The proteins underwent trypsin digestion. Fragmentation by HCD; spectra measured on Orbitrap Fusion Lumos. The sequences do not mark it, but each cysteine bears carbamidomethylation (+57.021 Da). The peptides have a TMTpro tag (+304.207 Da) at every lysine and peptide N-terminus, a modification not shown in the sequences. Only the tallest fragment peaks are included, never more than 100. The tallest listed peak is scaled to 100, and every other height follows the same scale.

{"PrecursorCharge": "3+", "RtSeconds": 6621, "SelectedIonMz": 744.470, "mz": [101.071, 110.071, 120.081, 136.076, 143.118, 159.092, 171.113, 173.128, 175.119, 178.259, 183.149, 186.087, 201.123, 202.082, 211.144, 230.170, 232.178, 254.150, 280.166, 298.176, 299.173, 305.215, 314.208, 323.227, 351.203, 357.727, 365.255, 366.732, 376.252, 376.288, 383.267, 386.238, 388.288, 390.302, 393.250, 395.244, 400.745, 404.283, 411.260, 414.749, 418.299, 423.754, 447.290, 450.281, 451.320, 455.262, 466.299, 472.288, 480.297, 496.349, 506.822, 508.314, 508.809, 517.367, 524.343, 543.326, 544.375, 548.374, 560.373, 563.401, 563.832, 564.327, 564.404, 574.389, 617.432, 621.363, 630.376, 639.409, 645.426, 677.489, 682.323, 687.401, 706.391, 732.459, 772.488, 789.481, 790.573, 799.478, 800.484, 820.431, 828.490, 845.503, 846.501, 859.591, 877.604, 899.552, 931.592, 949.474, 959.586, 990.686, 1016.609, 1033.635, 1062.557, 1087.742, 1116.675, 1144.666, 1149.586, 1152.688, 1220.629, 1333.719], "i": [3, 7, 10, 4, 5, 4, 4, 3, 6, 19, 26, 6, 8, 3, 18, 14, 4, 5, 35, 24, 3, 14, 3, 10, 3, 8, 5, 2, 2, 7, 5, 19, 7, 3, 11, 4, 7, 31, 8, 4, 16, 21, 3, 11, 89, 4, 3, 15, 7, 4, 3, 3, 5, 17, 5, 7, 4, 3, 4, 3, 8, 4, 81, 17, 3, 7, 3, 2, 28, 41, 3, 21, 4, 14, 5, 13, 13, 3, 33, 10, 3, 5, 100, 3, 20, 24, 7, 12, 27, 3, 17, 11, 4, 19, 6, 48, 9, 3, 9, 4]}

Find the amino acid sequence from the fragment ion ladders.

Neutral mass 2230.388 Da (precursor m/z 744.470, 3+).

The y ions, taken from the C-terminus, build up from water plus a proton (19.018):
y1 451.320: +432.302 = K(+304.21)
y2 564.404: +113.084 = L/I
y3 677.489: +113.085 = L/I
y4 790.573: +113.084 = L/I
y5 877.604: +87.031 = S
y6 990.686: +113.082 = L/I
y7 1087.742: +97.056 = P
Subtract the last y ion from the whole peptide (MH+): 1143.65 = an unresolved gap

b fragments, read from the N-terminus, starting with one proton (1.007):
b1 404.283: +403.276 = V with the terminal +304.21
b2 517.367: +113.084 = L/I
b3 574.389: +57.022 = G
b4 645.426: +71.037 = A
b5 732.459: +87.033 = S
b6 789.481: +57.022 = G
b7 846.501: +57.020 = G
b8 959.586: +113.085 = L/I
b9 1016.609: +57.023 = G
b10 1144.666: +128.057 = Q

Peptide matched to the spectrum: VLGASGGIGQPLSLLLK, computed mass 2230.391 Da. The masses do not tell L from I, so that choice is not read from the ladders.

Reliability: 99%
Peak assignments:
mz,ion
101.071,imm Q
143.118,int LG-CO
171.113,int LG
173.128,int LS-CO
183.149,int PL-CO
186.087,int GQ
201.123,int LS
202.082,int SGG
211.144,int PL
280.166,int PLS-H2O
298.176,int PLS
299.173,int IGQ
305.215,intact tag
314.208,int LSL
376.288,a1+
404.283,b1+
411.260,int PLSL
451.320,y1+
517.367,b2+
524.343,int PLSLL
544.375,y7++
564.404,y2+
574.389,b3+
617.432,a4+
645.426,b4+
677.489,y3+
732.459,b5+
789.481,b6+
790.573,y4+
828.490,b7-H2O+
846.501,b7+
859.591,y5-H2O+
877.604,y5+
931.592,a8+
959.586,b8+
990.686,y6+
1016.609,b9+
1087.742,y7+
1116.675,a10+
1144.666,b10+